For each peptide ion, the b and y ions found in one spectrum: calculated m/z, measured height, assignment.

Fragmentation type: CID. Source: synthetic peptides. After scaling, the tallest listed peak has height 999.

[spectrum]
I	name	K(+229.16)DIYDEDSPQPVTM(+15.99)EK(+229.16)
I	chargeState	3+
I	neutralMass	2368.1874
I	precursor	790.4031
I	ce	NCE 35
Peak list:
376.276[110] [y1]
377.204[60] [y4(2+)]
432.737[10] [b5(2+)]
473.292[20] [b2]
475.265[420] [y6(2+)]
497.258[10] [b6(2+)]
505.318[130] [y2]
539.294[20] [y7(2+)]
554.772[40] [b7(2+)]
586.376[30] [b3]
587.821[999] [y8(2+)]
598.288[170] [b8(2+)]
631.337[250] [y9(2+)]
646.814[60] [b9(2+)]
652.354[110] [y3]
688.850[50] [y10(2+)]
710.843[460] [b10(2+)]
749.440[100] [b4]
753.401[350] [y4]
759.370[140] [b11(2+)]
808.904[150] [b12(2+)]
810.885[20] [y12(2+)]
852.470[20] [y5]
859.428[100] [b13(2+)]
864.466[80] [b5]
892.417[20] [y13(2+)]
932.945[100] [b14(2+)]
948.959[50] [y14(2+)]
949.523[649] [y6]
993.509[80] [b6]
997.467[120] [b15(2+)]
1077.581[40] [y7]
1108.536[130] [b7]
1174.634[110] [y8]
1195.568[410] [b8]
1261.666[10] [y9]
1420.679[150] [b10]

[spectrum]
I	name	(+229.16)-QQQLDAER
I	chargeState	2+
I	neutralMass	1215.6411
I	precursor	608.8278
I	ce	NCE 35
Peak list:
175.119[60] [y1]
358.229[100] [b1]
375.199[689] [y3]
486.287[70] [b2]
490.226[30] [y4]
603.310[20] [y5]
614.346[60] [b3]
727.430[100] [b4]
731.368[30] [y6]
842.457[999] [b5]
859.427[80] [y7]
913.494[90] [b6]
1042.537[270] [b7]

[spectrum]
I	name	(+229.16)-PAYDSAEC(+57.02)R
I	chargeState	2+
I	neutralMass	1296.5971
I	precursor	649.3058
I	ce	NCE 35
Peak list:
335.150[509] [y2]
398.260[110] [b2]
535.229[20] [y4]
561.323[100] [b3]
622.261[999] [y5]
676.350[959] [b4]
737.288[80] [y6]
763.382[90] [b5]
834.419[180] [b6]
900.352[100] [y7]
963.462[639] [b7]
971.389[50] [y8]
1123.493[90] [b8]

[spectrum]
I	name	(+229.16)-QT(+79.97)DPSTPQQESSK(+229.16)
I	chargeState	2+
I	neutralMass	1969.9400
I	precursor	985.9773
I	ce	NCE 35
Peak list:
358.229[40] [b1]
376.276[20] [y1]
463.308[20] [y2]
539.243[60] [b2]
550.340[60] [y3]
654.270[490] [b3]
679.382[40] [y4]
807.441[30] [y5]
838.355[10] [b5]
935.500[20] [y6]
939.402[30] [b6]
1032.552[270] [y7]
1133.600[50] [y8]
1164.514[20] [b8]
1220.632[20] [y9]
1292.572[10] [b9]
1317.685[999] [y10]
1421.615[20] [b10]
1432.712[230] [y11]

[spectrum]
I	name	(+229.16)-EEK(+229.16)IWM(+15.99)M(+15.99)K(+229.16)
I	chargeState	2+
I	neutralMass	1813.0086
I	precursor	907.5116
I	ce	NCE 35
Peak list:
359.213[250] [b1]
376.276[190] [y1]
479.802[20] [b4(2+)]
485.259[20] [y5(2+)]
488.255[260] [b2]
523.311[200] [y2]
572.842[20] [b5(2+)]
646.360[60] [b6(2+)]
663.888[460] [y6(2+)]
670.347[170] [y3]
719.877[40] [b7(2+)]
728.409[809] [y7(2+)]
845.513[999] [b3]
856.426[569] [y4]
958.597[699] [b4]
969.510[210] [y5]
1144.677[470] [b5]
1291.712[400] [b6]
1326.768[330] [y6]
1438.747[150] [b7]
1455.810[100] [y7]

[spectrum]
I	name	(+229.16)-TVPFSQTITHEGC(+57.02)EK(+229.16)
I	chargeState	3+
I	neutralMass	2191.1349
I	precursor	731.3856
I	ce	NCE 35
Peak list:
331.218[150] [b1]
333.178[10] [y3(2+)]
361.689[30] [y4(2+)]
376.276[280] [y1]
426.210[40] [y5(2+)]
430.286[440] [b2]
494.740[410] [y6(2+)]
505.318[170] [y2]
527.339[20] [b3]
545.263[310] [y7(2+)]
601.805[80] [y8(2+)]
652.329[160] [y9(2+)]
665.349[260] [y3]
671.372[649] [b10(2+)]
674.407[360] [b4]
716.359[280] [y10(2+)]
735.893[70] [b11(2+)]
759.875[20] [y11(2+)]
761.440[170] [b5]
764.404[210] [b12(2+)]
833.409[240] [y12(2+)]
844.419[120] [b13(2+)]
851.413[999] [y5]
881.935[470] [y13(2+)]
889.498[210] [b6]
908.940[190] [b14(2+)]
931.469[110] [y14(2+)]
988.472[440] [y6]
990.546[280] [b7]
1089.520[430] [y7]
1103.630[290] [b8]
1202.604[60] [y8]
1204.677[330] [b9]
1303.651[50] [y9]
1341.736[10] [b10]

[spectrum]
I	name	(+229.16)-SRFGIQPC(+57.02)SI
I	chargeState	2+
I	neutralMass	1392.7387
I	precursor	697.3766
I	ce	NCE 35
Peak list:
317.202[21] [b1]
379.165[73] [y3]
395.742[31] [b5(2+)]
459.772[239] [b6(2+)]
473.303[62] [b2]
476.217[416] [y4]
508.298[104] [b7(2+)]
539.279[10] [y9(2+)]
588.313[562] [b8(2+)]
604.276[42] [y5]
620.372[52] [b3]
631.829[489] [b9(2+)]
677.393[73] [b4]
774.381[52] [y7]
790.477[187] [b5]
918.536[999] [b6]
921.450[21] [y8]
1077.551[31] [y9]
1175.619[21] [b8]

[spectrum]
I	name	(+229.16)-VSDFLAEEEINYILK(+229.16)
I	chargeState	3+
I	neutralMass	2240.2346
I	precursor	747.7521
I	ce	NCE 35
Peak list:
376.276[707] [y1]
440.279[12] [y5(2+)]
489.360[999] [y2]
496.821[24] [y6(2+)]
561.342[37] [y7(2+)]
602.444[500] [y3]
625.863[134] [y8(2+)]
678.366[24] [b4]
690.385[12] [y9(2+)]
725.903[85] [y10(2+)]
765.507[134] [y4]
791.450[61] [b5]
862.487[158] [b6]
879.550[171] [y5]
991.530[98] [b7]
992.634[61] [y6]
1120.572[49] [b8]
1121.677[24] [y7]
1249.615[85] [b9]
1250.719[37] [y8]
1362.699[49] [b10]
1476.742[24] [b11]

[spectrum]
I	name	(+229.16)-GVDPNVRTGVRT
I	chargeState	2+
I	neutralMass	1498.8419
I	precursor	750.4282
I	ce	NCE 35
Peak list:
287.192[10] [b1]
386.260[30] [b2]
432.257[10] [y4]
500.288[360] [y9(2+)]
501.287[999] [b3]
533.304[10] [y5]
612.849[10] [b10(2+)]
689.405[10] [y6]
690.899[320] [b11(2+)]
712.383[10] [b5]
999.569[569] [y9]

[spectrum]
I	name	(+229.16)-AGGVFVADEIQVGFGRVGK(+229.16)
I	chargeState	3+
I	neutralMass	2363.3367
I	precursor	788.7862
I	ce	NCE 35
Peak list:
301.207[54] [b1]
344.737[11] [y4(2+)]
358.229[43] [b2]
376.276[65] [y1]
415.250[119] [b3]
433.297[130] [y2]
446.782[11] [y6(2+)]
475.293[65] [y7(2+)]
514.319[217] [b4]
524.827[65] [y8(2+)]
532.366[130] [y3]
588.856[65] [y9(2+)]
645.398[434] [y10(2+)]
661.387[337] [b5]
688.467[22] [y4]
709.919[999] [y11(2+)]
745.488[119] [y5]
760.456[282] [b6]
767.433[282] [y12(2+)]
802.952[174] [y13(2+)]
831.493[141] [b7]
852.486[163] [y14(2+)]
892.557[54] [y6]
916.996[152] [b16(2+)]
926.020[348] [y15(2+)]
946.520[500] [b8]
949.578[282] [y7]
966.531[43] [b17(2+)]
975.554[76] [y16(2+)]
995.041[22] [b18(2+)]
1004.065[98] [y17(2+)]
1032.576[348] [y18(2+)]
1048.646[152] [y8]
1075.562[282] [b9]
1176.705[76] [y9]
1188.646[76] [b10]
1289.789[33] [y10]
1316.705[43] [b11]
1415.773[33] [b12]
1418.832[43] [y11]
1472.795[11] [b13]
1533.859[22] [y12]
1604.896[33] [y13]
1703.964[11] [y14]

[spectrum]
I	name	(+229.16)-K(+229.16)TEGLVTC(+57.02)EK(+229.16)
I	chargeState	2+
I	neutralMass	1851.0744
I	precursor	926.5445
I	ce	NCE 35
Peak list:
376.276[400] [y1]
433.236[20] [y5(2+)]
494.316[30] [b5(2+)]
505.318[180] [y2]
543.850[40] [b6(2+)]
587.428[589] [b1]
594.374[50] [b7(2+)]
665.349[380] [y3]
674.389[10] [b8(2+)]
688.476[240] [b2]
738.910[170] [b9(2+)]
766.397[869] [y4]
817.518[739] [b3]
865.465[460] [y5]
874.540[220] [b4]
978.549[100] [y6]
987.624[579] [b5]
1035.571[999] [y7]
1086.692[669] [b6]
1164.613[260] [y8]
1187.740[220] [b7]
1265.661[809] [y9]
1347.771[80] [b8]
1476.813[430] [b9]

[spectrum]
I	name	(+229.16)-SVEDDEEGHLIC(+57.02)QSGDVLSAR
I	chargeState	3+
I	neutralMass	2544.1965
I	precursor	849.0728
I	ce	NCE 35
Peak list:
317.202[10] [b1]
333.188[40] [y3]
416.271[20] [b2]
446.272[50] [y4]
545.341[250] [y5]
546.759[120] [y10(2+)]
603.301[20] [y11(2+)]
614.270[999] [b9(2+)]
660.367[180] [y6]
670.812[320] [b10(2+)]
717.389[130] [y7]
727.354[390] [b11(2+)]
728.372[210] [y13(2+)]
756.883[130] [y14(2+)]
775.367[210] [b5]
804.421[200] [y8]
807.369[100] [b12(2+)]
821.404[40] [y15(2+)]
871.399[100] [b13(2+)]
885.926[80] [y16(2+)]
904.410[120] [b6]
914.915[40] [b14(2+)]
932.480[120] [y9]
943.425[120] [b15(2+)]
1000.939[340] [b16(2+)]
1033.452[180] [b7]
1050.473[110] [b17(2+)]
1065.474[20] [y19(2+)]
1090.474[350] [b8]
1092.510[579] [y10]
1107.015[90] [b18(2+)]
1150.531[40] [b19(2+)]
1186.050[20] [b20(2+)]
1205.594[390] [y11]
1227.533[40] [b9]
1318.678[130] [y12]
1340.617[20] [b10]
1453.701[20] [b11]
1455.737[20] [y13]

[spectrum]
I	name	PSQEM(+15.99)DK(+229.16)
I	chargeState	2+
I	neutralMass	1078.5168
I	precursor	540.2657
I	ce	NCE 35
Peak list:
185.092[32] [b2]
313.151[161] [b3]
376.276[741] [y1]
384.194[97] [y4(2+)]
442.193[451] [b4]
448.223[354] [y5(2+)]
491.303[999] [y2]
589.229[129] [b5]
638.338[774] [y3]
704.256[290] [b6]
767.381[516] [y4]
895.439[64] [y5]
982.471[97] [y6]

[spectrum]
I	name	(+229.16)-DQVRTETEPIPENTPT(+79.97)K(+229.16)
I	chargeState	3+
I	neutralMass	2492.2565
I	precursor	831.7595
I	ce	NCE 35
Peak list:
279.148[20] [y2(2+)]
345.197[80] [b1]
376.276[310] [y1]
415.240[30] [b5(2+)]
473.256[100] [b2]
479.761[30] [b6(2+)]
499.741[130] [y6(2+)]
530.285[100] [b7(2+)]
548.268[90] [y7(2+)]
557.290[140] [y2]
572.324[90] [b3]
594.807[400] [b8(2+)]
604.810[100] [y8(2+)]
643.333[240] [b9(2+)]
653.336[50] [y9(2+)]
654.343[130] [y3]
699.875[999] [b10(2+)]
717.858[80] [y10(2+)]
728.425[40] [b4]
748.401[90] [b11(2+)]
755.390[100] [y4]
768.381[80] [y11(2+)]
812.923[450] [b12(2+)]
869.433[130] [y5]
883.427[40] [y13(2+)]
920.468[529] [b14(2+)]
958.516[90] [b6]
961.477[30] [y14(2+)]
968.994[70] [b15(2+)]
998.476[110] [y6]
1011.011[430] [y15(2+)]
1059.563[170] [b7]
1075.041[60] [y16(2+)]
1095.528[180] [y7]
1188.606[130] [b8]
1208.613[60] [y8]
1285.659[10] [b9]
1305.665[40] [y9]
1398.743[270] [b10]
1434.708[50] [y10]